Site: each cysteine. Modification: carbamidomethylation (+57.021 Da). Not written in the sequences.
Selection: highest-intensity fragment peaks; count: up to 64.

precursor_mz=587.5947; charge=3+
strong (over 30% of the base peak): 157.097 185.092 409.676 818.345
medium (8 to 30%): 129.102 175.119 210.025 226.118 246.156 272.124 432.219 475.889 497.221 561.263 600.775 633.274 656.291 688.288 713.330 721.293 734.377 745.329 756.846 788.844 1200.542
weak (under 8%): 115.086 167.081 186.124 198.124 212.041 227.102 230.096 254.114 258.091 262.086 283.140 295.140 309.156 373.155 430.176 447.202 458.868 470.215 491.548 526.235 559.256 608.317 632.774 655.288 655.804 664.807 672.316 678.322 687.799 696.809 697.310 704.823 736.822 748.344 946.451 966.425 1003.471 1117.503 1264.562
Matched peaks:
  175.12 y1
  246.16 y2
  432.22 y4
  561.26 y5
  721.29 y6
  818.35 y7
  409.68 y7^2
  1117.50 y10
  559.26 y10^2
  632.77 y11^2
  696.81 y12^2
  745.33 y13^2
  497.22 y13^3
  788.84 y14^2
  526.24 y14^3
  185.09 b2
  272.12 b3
  1200.54 y11-CH4SO
  600.78 y11-CH4SO^2
  664.81 y12-CH4SO^2
  687.80 y12-H2O^2
  688.29 y12-NH3^2
  713.33 y13-CH4SO^2
  736.82 y13-NH3^2
  756.85 y14-CH4SO^2
  167.08 b2-H2O
  254.11 b3-H2O
  157.10 a2
  186.12 internal GK
  198.12 internal PQ-CO
  226.12 internal PQ
  230.10 internal PC-CO
  258.09 internal PC
  262.09 internal M(+15.99)N
  373.16 internal PQM(+15.99)
  447.20 internal M(+15.99)NGK
  672.32 internal PQM(+15.99)NGK
  633.27 y11^2+i
  697.31 y12^2+i
Peptide candidates: {"SPSPQM(+15.99)NGKPCEGEAR": "very high"}
Error: +0.3 ppm
Explained intensity: 79%
Bonds covered: 11 of 15
Order taken from the database: S1-P2, N7-K9, G13-E14

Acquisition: In terms of species, the sample is from Homo sapiens. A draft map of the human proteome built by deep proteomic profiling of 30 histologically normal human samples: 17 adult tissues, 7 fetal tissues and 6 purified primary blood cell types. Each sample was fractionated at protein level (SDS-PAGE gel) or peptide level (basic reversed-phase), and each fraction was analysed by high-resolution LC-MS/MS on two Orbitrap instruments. Recorded for this sample: clinical group: histologically normal; time: adult; material: platelets; extract: SDS-PAGE gel protein fractionation; method: gel fractionation, LTQ Orbitrap Elite; fraction: 06. Spectra were acquired by HCD fragmentation.